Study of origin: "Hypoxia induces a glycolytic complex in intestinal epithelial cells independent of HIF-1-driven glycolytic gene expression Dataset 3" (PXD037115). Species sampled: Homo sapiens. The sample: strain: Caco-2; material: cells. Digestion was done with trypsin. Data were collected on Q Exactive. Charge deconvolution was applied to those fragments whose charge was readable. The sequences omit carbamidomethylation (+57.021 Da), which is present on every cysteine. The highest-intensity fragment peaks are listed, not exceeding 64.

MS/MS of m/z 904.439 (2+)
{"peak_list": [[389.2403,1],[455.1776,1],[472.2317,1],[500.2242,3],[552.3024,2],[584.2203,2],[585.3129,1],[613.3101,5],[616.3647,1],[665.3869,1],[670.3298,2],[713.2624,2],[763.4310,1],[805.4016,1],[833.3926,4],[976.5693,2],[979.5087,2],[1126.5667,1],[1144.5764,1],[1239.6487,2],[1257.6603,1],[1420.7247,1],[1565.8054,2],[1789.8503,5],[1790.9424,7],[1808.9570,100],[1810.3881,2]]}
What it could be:
1. QLDDEEVSEFALDGLK, uncertain, 60%
Observed mass: 1806.863 Da
Marked peaks: 455.1776: b4-NH3; 584.2203: b5-NH3; 616.3647: y6; 713.2624: b6-NH3; 763.4310: y7; 979.5087: y9